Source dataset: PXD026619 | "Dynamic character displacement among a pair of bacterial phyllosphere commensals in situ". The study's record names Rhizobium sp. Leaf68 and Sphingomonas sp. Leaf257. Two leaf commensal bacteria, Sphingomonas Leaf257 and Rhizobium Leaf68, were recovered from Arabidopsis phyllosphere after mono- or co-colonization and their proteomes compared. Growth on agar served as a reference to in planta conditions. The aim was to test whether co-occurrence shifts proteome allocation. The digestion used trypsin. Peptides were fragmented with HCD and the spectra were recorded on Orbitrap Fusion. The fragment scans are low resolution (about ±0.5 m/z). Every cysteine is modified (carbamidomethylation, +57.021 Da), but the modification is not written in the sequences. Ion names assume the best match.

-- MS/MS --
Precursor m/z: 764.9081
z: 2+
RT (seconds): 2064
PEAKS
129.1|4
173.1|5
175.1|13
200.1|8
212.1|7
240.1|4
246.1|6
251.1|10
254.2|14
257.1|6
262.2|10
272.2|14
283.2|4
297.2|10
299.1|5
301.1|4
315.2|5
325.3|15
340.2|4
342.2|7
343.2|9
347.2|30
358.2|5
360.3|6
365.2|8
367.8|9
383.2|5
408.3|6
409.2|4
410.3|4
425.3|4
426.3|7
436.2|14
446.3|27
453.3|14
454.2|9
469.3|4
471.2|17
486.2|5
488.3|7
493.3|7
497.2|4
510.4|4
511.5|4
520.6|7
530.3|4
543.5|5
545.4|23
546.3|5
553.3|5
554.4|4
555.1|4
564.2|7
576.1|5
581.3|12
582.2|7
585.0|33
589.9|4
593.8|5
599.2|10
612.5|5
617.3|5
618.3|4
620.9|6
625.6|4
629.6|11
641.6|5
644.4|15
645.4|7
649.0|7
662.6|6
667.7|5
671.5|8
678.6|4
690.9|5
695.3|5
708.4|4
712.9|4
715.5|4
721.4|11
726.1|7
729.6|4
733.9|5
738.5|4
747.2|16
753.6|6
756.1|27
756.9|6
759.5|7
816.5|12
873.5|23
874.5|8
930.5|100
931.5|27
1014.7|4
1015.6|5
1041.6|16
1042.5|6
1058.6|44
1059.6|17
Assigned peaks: 175.1 y1 | 246.1 y2 | 347.2 y3 | 446.3 y4 | 545.4 y5 | 644.4 y6 | 759.5 y7 | 816.5 y8 | 873.5 y9 | 930.5 y10 | 1058.6 y11 | 629.6 y13^2 | 272.2 b3 | 343.2 b4 | 471.2 b5 | 599.2 b6 | 1041.6 y11-NH3 | 585.0 y12-H2O^2 | 254.2 b3-H2O | 325.3 b4-H2O | 453.3 b5-H2O | 581.3 b6-H2O | 695.3 b8-H2O | 315.2 a4 | 756.1 precursor-H2O^2 | 546.3 y5 isotope | 645.4 y6 isotope | 874.5 y9 isotope | 931.5 y10 isotope | 1042.5 y11-NH3 isotope | 1059.6 y11 isotope
Rank 1: LGTAQQGGGDVVVTAR
Est. probability: 0.99
Modified residues: none
Formula: C63H109N21O23
Theoretical neutral mass: 1527.8005 Da
Precursor error: +0.7 ppm
Share of listed intensity explained: 59%
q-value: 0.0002
Precursor neutral mass: 1527.802 Da
Order not shown by the fragments: L1-T3